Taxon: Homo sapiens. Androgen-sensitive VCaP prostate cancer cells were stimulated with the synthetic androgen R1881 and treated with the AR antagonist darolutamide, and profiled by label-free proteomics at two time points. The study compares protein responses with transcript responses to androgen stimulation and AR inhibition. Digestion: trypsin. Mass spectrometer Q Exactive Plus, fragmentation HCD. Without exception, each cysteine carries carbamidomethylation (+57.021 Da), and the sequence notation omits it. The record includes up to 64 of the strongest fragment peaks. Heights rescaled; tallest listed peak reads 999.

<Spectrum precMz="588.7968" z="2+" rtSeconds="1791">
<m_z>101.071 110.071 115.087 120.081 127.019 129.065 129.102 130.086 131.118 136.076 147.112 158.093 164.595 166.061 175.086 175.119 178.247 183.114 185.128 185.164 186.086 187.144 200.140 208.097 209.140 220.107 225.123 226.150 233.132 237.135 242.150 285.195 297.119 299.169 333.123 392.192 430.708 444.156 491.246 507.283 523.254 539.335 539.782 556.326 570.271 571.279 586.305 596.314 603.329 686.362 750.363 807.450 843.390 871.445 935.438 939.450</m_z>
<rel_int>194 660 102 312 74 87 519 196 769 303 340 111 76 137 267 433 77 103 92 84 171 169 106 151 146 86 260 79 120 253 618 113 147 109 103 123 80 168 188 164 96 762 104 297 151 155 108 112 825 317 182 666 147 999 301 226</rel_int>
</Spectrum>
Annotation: y1 175.119; y5 603.329; y6 750.363; y8 935.438; b2 242.150; b3 299.169; y1-NH3 158.093; y5-NH3 586.305; y6-CH4SO 686.362; y8-CH4SO 871.445; b2-NH3 225.123; GQM(+15.99) internal 333.123; Imm-Q 101.071
Matches:
  LQGQM(+15.99)PALM(+15.99)R [0.99]
Modifications: oxidation on M5 and oxidation on M9
Formula: C48H85N15O15S2
Calculated monoisotopic mass: 1175.5791 Da
Mass error: -0.0 ppm
Matched intensity: 33%
Bond coverage: 5 of 9
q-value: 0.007
From protein: Probable ATP-dependent RNA helicase DDX28 (DDX28, Q9NUL7)
Organism: Homo sapiens